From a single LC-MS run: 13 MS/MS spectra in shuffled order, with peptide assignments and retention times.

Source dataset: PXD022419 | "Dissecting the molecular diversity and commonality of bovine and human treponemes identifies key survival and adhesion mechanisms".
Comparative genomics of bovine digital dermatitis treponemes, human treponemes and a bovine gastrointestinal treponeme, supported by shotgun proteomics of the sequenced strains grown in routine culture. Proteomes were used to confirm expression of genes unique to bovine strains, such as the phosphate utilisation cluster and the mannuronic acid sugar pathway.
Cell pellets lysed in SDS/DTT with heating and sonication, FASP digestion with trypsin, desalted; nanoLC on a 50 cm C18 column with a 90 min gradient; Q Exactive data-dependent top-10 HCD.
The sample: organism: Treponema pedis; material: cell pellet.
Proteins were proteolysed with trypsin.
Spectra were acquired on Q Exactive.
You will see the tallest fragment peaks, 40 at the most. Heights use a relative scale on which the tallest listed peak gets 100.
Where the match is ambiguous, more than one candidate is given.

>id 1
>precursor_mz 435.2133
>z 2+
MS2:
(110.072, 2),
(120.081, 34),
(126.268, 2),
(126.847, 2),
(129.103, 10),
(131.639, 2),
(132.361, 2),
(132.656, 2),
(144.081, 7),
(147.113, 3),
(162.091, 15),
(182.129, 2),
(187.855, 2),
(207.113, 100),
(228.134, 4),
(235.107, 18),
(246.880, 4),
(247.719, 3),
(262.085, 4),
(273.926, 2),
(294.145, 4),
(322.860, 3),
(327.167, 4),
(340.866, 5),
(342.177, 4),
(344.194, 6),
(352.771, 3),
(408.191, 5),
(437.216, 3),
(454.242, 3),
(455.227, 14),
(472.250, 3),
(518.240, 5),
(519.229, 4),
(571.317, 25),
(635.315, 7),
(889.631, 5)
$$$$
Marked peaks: 120.081 is imm F | 129.103 is y1-H2O | 147.113 is y1 | 207.113 is a2 | 228.134 is internal VQ | 235.107 is b2 | 262.085 is internal NM[Oxidation] | 294.145 is y2 | 342.177 is internal VQN | 344.194 is y3-CH4SO | 408.191 is y3 | 472.250 is y4-CH4SO | 518.240 is y4-H2O | 519.229 is y4-NH3 | 571.317 is y5-CH4SO | 635.315 is y5
Candidate: SFVQNM[Oxidation]K
Confidence: 0.95
Other contenders: none found
Retention time: 20.2 min

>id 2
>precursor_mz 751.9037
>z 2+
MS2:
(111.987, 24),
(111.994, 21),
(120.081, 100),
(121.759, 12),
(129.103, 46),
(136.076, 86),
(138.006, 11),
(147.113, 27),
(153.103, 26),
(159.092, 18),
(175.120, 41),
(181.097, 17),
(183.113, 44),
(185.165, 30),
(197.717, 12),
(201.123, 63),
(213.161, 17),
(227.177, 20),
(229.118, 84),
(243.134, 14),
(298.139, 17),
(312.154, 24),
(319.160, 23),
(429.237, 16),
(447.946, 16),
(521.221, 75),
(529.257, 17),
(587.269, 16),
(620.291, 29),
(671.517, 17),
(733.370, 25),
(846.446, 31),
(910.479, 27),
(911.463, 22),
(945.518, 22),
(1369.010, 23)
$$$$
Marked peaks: 129.103 is y1-H2O | 147.113 is y1 | 201.123 is a2 | 229.118 is b2 | 319.160 is y3 | 429.237 is internal IDTV | 521.221 is y5 | 620.291 is y6 | 733.370 is y7 | 846.446 is y8 | 945.518 is y9
Candidate: IDIDTVLLVSDGDK
Confidence: 0.99
Other contenders: none found
Retention time: 62.9 min

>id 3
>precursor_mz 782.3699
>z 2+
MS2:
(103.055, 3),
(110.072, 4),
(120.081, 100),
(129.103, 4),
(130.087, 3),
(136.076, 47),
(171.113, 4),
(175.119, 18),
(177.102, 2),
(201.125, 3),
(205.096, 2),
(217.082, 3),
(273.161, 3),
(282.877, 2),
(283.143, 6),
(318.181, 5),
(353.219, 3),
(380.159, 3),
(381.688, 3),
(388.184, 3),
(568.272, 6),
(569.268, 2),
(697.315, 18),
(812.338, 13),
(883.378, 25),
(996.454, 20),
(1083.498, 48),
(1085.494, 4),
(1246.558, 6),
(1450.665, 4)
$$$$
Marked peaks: 120.081 is imm F | 136.076 is imm Y | 171.113 is b2 | 175.119 is y1 | 177.102 is internal GF-CO | 201.125 is internal SL | 205.096 is internal GF | 318.181 is b3 | 388.184 is y3-NH3 | 568.272 is b5 | 697.315 is y5 | 812.338 is y6 | 883.378 is y7 | 996.454 is b9 | 1083.498 is y9 | 1246.558 is y10 | 1450.665 is y12
Candidate: LGFYSLADEYTER
Confidence: 0.99
Other contenders: none found
Retention time: 55.5 min

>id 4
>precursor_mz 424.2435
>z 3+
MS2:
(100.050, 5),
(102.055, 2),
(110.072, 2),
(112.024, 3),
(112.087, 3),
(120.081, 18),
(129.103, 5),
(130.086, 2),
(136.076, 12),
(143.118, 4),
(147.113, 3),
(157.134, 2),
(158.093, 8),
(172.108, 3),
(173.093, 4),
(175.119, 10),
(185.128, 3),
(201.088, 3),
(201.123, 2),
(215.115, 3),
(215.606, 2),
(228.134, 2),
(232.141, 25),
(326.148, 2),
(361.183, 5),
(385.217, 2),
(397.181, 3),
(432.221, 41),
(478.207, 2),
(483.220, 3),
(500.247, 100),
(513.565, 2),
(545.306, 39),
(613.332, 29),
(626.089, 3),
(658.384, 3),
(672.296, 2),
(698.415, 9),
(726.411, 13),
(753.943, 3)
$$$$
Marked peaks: 102.055 is imm E | 112.087 is imm R-NH3 | 157.134 is internal IA-CO | 158.093 is y1-NH3 | 173.093 is internal AE-CO | 175.119 is y1 | 185.128 is internal IA | 201.088 is internal AE | 215.115 is y2-NH3 | 232.141 is y2 | 361.183 is y3 | 385.217 is b3 | 432.221 is y4 | 483.220 is b4-NH3 | 500.247 is b4 | 545.306 is y5 | 613.332 is b5 | 658.384 is y6 | 698.415 is a6 | 726.411 is b6
Candidate: RVEDIIIAEGR
Confidence: 0.99
Other contenders: none found
Retention time: 38.4 min

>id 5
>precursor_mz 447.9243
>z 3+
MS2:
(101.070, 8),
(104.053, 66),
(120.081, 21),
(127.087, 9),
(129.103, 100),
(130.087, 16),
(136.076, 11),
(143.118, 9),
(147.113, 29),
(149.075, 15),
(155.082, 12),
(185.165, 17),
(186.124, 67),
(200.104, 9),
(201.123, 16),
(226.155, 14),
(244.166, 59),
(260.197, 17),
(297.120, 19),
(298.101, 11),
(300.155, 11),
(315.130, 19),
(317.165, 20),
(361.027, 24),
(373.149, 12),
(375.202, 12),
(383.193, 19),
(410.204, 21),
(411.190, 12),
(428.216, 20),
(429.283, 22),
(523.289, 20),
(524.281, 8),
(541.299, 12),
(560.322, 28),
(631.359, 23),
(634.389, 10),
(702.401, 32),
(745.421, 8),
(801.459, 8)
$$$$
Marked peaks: 101.070 is a1 | 104.053 is imm M | 129.103 is y1-H2O | 130.087 is y1-NH3 | 147.113 is y1 | 186.124 is internal GK | 200.104 is b2 | 226.155 is y2-H2O | 244.166 is y2 | 297.120 is b3-H2O | 298.101 is b3-NH3 | 300.155 is internal ADI | 315.130 is b3 | 317.165 is internal MGK | 410.204 is b4-H2O | 411.190 is b4-NH3 | 428.216 is b4 | 429.283 is y4 | 523.289 is b5-H2O | 541.299 is b5 | 560.322 is y5 | 631.359 is y6 | 702.401 is y7 | 801.459 is y8
Candidate: QADILVAAMGKPK
Confidence: 0.99
Other contenders: none found
Retention time: 39.1 min

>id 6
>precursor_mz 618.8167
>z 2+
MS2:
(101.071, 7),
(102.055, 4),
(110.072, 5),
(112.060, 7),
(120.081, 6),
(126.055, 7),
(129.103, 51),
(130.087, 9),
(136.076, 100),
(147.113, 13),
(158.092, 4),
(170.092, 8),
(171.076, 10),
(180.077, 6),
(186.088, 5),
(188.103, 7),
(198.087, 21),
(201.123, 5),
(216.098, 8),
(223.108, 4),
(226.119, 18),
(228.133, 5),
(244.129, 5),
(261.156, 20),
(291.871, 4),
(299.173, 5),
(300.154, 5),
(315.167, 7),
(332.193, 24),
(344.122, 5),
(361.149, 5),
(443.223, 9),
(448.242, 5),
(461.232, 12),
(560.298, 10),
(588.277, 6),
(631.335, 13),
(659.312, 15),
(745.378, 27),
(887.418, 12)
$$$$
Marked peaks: 101.071 is a1 | 102.055 is imm E | 129.103 is y1-H2O | 130.087 is y1-NH3 | 136.076 is imm Y | 147.113 is y1 | 158.092 is internal NA-CO | 186.088 is internal NA | 188.103 is a2 | 198.087 is b2-H2O | 216.098 is b2 | 228.133 is internal LN | 244.129 is y2-NH3 | 261.156 is y2 | 300.154 is internal AVE | 315.167 is y3-NH3 | 332.193 is y3 | 361.149 is b3-H2O | 443.223 is y4-H2O | 461.232 is y4 | 560.298 is y5 | 588.277 is b5-H2O | 631.335 is y6 | 659.312 is b6-H2O | 745.378 is y7 | 887.418 is b8-H2O
Candidate: QSYLNAVEANK
Confidence: 0.99
Other contenders: none found
Retention time: 33.0 min

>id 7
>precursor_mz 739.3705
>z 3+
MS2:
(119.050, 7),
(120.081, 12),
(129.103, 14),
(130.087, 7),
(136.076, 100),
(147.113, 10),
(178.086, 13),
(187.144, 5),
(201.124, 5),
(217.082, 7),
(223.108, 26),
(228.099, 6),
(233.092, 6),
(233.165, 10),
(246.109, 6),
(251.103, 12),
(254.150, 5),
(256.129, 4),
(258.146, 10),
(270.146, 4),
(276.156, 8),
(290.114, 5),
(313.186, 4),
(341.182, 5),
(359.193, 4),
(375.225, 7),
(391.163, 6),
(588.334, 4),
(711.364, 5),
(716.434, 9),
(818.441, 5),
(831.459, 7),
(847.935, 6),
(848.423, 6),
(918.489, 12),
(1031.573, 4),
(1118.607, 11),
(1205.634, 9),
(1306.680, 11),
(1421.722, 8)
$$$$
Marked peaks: 129.103 is y1-H2O | 130.087 is y1-NH3 | 136.076 is imm Y | 147.113 is y1 | 201.124 is internal LS | 217.082 is internal DT | 223.108 is a2 | 228.099 is internal SGT-H2O | 233.092 is b2-H2O | 246.109 is internal SGT | 251.103 is b2 | 258.146 is y2-H2O | 276.156 is y2 | 290.114 is b3-H2O | 313.186 is internal NVV | 359.193 is internal SGTL | 375.225 is y3 | 391.163 is b4-H2O | 588.334 is y5 | 711.364 is y13^2 | 716.434 is y6 | 831.459 is y7 | 847.935 is y16^2 | 918.489 is y8 | 1031.573 is y9 | 1118.607 is y10 | 1205.634 is y11 | 1306.680 is y12 | 1421.722 is y13
Candidate: YSGTLSSVDTSSISDKNVVEK
Confidence: 0.99
Other contenders: none found
Retention time: 37.1 min

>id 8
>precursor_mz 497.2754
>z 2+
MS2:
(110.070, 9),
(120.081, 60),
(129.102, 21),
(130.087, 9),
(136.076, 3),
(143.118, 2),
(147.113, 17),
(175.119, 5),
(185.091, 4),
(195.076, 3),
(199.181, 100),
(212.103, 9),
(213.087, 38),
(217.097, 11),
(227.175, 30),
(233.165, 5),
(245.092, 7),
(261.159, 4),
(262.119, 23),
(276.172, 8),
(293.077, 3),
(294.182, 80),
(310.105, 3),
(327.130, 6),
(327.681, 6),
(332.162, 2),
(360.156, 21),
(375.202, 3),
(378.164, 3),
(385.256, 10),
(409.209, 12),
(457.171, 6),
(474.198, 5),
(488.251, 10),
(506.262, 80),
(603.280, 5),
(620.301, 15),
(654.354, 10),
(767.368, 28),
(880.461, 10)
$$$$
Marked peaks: 120.081 is imm F | 129.102 is y1-H2O | 130.087 is y1-NH3 | 147.113 is y1 | 185.091 is internal PD-CO | 199.181 is a2 | 212.103 is internal NP | 213.087 is internal PD | 227.175 is b2 | 233.165 is internal LF-CO | 261.159 is internal LF | 262.119 is internal FN | 276.172 is y2-H2O | 294.182 is y2 | 327.130 is internal NPD | 360.156 is internal PDF | 375.202 is internal LFN | 409.209 is y3 | 474.198 is internal FNPD | 488.251 is y4-H2O | 506.262 is y4 | 603.280 is y5-NH3 | 620.301 is y5 | 767.368 is y6 | 880.461 is y7
Candidate: LLFNPDFK
Confidence: 0.99
Other contenders: none found
Retention time: 50.5 min

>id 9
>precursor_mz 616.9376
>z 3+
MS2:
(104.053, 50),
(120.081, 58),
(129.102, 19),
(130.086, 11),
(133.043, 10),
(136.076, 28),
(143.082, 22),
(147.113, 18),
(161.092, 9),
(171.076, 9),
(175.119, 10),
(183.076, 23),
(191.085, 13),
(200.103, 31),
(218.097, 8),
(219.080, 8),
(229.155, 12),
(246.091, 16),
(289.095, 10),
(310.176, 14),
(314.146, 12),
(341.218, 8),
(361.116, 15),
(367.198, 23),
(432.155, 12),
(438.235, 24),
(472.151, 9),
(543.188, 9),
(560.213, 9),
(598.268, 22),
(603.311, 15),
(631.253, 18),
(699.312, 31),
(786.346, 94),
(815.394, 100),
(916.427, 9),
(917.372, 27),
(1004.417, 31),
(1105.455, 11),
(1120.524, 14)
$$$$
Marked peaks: 104.053 is imm M | 129.102 is y1-H2O | 130.086 is y1-NH3 | 133.043 is imm C(cam) | 136.076 is imm Y | 147.113 is y1 | 183.076 is b2-NH3 | 191.085 is internal SM-CO | 200.103 is b2 | 218.097 is internal NM-CO | 219.080 is internal SM | 246.091 is internal NM | 289.095 is internal C[Carbamidomethyl]AG | 310.176 is y2 | 314.146 is b3 | 361.116 is internal NMD | 367.198 is y3 | 432.155 is internal NMDA | 438.235 is y4 | 543.188 is b5-NH3 | 560.213 is b5 | 598.268 is y5 | 631.253 is b6 | 699.312 is y6 | 786.346 is y7 | 1004.417 is y9 | 1105.455 is y10
Candidate: AQNMDALTSMSTC[Carbamidomethyl]AGYK
Confidence: 0.99
Other contenders: none found
Retention time: 43.1 min

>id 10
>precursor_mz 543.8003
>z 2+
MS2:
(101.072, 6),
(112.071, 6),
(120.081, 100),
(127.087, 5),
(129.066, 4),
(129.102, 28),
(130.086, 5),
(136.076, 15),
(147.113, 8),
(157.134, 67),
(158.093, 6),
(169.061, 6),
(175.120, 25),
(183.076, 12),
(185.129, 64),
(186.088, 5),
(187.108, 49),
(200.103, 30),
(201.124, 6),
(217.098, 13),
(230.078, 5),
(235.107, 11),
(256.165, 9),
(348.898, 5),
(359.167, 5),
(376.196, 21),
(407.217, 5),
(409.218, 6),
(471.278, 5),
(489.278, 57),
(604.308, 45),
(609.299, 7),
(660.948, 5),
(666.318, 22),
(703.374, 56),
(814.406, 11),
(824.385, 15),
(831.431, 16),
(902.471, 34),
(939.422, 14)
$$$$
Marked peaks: 101.072 is imm Q | 157.134 is a2 | 158.093 is y1-NH3 | 175.120 is y1 | 185.129 is b2 | 200.103 is internal AQ | 201.124 is internal IS | 256.165 is b3 | 359.167 is y3-NH3 | 376.196 is y3 | 407.217 is y7-H2O^2 | 489.278 is y4 | 604.308 is y5 | 703.374 is y6 | 814.406 is y7-NH3 | 831.431 is y7 | 902.471 is y8
Candidate: ALAQVDISNR
Confidence: 0.99
Other contenders: none found
Further peaks fit a co-eluting peptide: FDGTGAEFSR, 2+, precursor 543.75. Ions: 409.218 is y3 | 609.299 is y5 | 666.318 is y6 | 824.385 is y8 | 939.422 is y9
Retention time: 31.5 min

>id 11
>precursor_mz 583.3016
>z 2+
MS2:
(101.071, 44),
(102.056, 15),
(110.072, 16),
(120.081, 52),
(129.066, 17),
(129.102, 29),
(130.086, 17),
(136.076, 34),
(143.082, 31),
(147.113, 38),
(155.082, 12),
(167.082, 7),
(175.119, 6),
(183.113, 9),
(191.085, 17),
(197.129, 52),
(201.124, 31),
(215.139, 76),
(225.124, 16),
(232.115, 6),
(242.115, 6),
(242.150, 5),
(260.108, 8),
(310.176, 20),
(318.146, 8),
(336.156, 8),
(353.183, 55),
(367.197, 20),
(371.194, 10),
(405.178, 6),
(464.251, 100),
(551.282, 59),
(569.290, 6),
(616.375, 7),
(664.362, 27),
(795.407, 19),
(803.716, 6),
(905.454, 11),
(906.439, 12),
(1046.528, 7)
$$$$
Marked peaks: 101.071 is imm Q | 102.056 is a1 | 129.102 is y1-H2O | 130.086 is y1-NH3 | 136.076 is imm Y | 147.113 is y1 | 155.082 is internal PG | 183.113 is internal IS-H2O | 201.124 is internal IS | 215.139 is a2 | 225.124 is b2-H2O | 242.115 is internal SPG | 242.150 is internal IQ | 260.108 is internal QM | 310.176 is y2 | 318.146 is internal PGY | 353.183 is b3-H2O | 367.197 is y3 | 371.194 is b3 | 405.178 is internal SPGY | 464.251 is y4 | 551.282 is y5 | 664.362 is y6 | 795.407 is y7 | 905.454 is y8-H2O | 906.439 is y8-NH3
Candidate: EIQMISPGYK
Confidence: 0.99
Other contenders: none found
Retention time: 38.1 min

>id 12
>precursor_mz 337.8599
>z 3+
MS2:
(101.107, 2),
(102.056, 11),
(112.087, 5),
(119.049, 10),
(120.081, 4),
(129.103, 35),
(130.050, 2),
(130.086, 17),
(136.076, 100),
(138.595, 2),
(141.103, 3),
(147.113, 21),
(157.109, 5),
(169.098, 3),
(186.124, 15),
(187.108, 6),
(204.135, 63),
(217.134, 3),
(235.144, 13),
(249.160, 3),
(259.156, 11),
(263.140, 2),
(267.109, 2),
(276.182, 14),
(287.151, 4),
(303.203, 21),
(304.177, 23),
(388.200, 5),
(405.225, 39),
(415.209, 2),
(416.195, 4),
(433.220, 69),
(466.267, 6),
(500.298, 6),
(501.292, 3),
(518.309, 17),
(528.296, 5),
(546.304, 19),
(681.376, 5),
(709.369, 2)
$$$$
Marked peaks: 101.107 is imm K | 102.056 is imm E | 112.087 is imm R-NH3 | 120.081 is imm F | 129.103 is y1-H2O | 130.086 is y1-NH3 | 136.076 is imm Y | 147.113 is y1 | 186.124 is y2-H2O | 187.108 is y2-NH3 | 204.135 is y2 | 235.144 is internal YV-CO | 263.140 is internal YV | 276.182 is a2 | 287.151 is b2-NH3 | 303.203 is y3 | 304.177 is b2 | 405.225 is a3 | 415.209 is b3-H2O | 416.195 is b3-NH3 | 433.220 is b3 | 466.267 is y4 | 518.309 is a4 | 528.296 is b4-H2O | 546.304 is b4 | 681.376 is a5 | 709.369 is b5
Candidate: RFELYVGK
Confidence: 0.99
Other contenders: none found
Retention time: 35.6 min

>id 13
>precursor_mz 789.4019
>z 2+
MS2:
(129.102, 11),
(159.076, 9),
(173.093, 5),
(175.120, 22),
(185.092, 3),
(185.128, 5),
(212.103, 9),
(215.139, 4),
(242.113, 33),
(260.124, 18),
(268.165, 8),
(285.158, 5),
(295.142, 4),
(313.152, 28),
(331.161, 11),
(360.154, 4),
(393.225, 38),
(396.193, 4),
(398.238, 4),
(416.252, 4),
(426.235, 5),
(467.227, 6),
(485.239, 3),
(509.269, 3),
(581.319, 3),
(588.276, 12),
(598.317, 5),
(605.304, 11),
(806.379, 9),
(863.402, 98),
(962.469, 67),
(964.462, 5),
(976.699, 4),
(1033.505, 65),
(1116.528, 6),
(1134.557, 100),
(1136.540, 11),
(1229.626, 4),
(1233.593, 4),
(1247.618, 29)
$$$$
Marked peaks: 159.076 is b2 | 173.093 is internal TA | 175.120 is y1 | 185.128 is internal AL | 212.103 is internal NP | 215.139 is internal LT | 242.113 is b3-H2O | 260.124 is b3 | 313.152 is b4-H2O | 331.161 is b4 | 360.154 is internal PDF | 393.225 is y3 | 426.235 is b5-H2O | 588.276 is y5-NH3 | 598.317 is b7-H2O | 605.304 is y5 | 806.379 is y7 | 863.402 is y8 | 962.469 is y9 | 1033.505 is y10 | 1134.557 is y11 | 1229.626 is y12-H2O
Candidate: TGTALTAVGSNPDFAR
Confidence: 0.99
Other contenders: none found
Retention time: 40.6 min